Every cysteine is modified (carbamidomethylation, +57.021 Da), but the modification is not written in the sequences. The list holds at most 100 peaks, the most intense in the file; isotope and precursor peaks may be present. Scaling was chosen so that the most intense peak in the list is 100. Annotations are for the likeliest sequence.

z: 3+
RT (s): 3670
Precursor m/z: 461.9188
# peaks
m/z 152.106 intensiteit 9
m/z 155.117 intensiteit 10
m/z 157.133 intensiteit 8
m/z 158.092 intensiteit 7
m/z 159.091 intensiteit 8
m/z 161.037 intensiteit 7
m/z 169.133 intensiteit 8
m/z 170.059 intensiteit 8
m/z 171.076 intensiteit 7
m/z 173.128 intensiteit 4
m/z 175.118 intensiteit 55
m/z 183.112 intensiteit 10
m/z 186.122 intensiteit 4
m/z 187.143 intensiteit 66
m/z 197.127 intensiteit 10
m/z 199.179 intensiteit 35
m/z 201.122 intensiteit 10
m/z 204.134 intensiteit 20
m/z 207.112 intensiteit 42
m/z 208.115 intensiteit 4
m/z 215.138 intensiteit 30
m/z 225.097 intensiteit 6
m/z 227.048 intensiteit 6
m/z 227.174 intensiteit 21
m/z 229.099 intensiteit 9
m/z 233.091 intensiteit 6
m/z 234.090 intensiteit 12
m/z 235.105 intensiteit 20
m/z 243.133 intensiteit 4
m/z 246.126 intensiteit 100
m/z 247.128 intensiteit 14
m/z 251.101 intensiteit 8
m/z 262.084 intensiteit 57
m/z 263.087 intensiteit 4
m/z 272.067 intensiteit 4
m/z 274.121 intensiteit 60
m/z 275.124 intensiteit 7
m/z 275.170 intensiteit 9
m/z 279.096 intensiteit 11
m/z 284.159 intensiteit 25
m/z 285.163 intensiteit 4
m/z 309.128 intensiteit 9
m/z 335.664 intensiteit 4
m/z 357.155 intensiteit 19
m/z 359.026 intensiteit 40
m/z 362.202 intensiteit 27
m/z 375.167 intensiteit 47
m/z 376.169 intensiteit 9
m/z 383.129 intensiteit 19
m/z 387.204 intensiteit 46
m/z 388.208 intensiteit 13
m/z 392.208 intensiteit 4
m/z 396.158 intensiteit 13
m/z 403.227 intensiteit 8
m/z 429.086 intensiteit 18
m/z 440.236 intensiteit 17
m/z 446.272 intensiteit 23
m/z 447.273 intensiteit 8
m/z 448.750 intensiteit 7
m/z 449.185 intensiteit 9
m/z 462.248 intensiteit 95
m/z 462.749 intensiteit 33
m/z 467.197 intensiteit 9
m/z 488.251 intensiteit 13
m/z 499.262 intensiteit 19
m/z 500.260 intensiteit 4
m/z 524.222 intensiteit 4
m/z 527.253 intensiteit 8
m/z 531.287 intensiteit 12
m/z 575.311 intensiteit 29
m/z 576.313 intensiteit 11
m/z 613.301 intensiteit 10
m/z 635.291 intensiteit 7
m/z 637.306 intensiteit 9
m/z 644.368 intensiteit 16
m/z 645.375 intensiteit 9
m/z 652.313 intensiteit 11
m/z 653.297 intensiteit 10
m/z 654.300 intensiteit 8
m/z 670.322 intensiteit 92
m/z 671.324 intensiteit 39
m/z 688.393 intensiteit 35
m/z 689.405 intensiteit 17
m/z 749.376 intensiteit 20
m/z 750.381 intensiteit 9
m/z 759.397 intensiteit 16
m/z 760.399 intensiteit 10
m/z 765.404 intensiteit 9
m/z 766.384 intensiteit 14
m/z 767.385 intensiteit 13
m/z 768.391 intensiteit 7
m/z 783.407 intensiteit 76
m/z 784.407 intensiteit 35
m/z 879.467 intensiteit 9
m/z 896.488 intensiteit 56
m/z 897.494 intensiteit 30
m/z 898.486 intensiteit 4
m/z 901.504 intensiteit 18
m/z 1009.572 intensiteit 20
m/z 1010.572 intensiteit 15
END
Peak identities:
mz,ion
204.134,y2 +GK
275.170,y3 +A
362.202,y4 +S
499.262,y5 +H
613.301,y6 +N
670.322,y7 +G
335.664,y7 2+
783.407,y8 +I
392.208,y8 2+
896.488,y9 +L
448.750,y9 2+
1009.572,y10 +L
215.138,b2 +IT
375.167,b3 +C
488.251,b4 +L
186.122,y2-H2O
652.313,y7-H2O
653.297,y7-NH3
765.404,y8-H2O
766.384,y8-NH3
879.467,y9-NH3
440.236,y9-NH3 2+
197.127,b2-H2O
357.155,b3-H2O
187.143,a2
309.128,int. GNH
387.204,int. CLL
396.158,int. GNHS
376.169,b3 13C
388.208,int. CLL 13C
654.300,y7-NH3 13C
671.324,y7 13C
767.385,y8-NH3 13C
768.391,y8-NH3 13C2
784.407,y8 13C
897.494,y9 13C
1010.572,y10 13C
Likeliest peptide: ITCLLIGNHSAGK, near certain
PTMs: only the fixed ones; Chemical formula: C59H102N18O18S; Calculated monoisotopic mass: 1382.7340 Da; Share of listed intensity explained: 43%; Bond coverage: 10 of 12; Neutral mass: 1382.735 Da; Stretches of unproven order: I1-T2, G12-K13

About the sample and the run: The protease here was trypsin. Acquisition details: instrument Q Exactive, fragmentation HCD.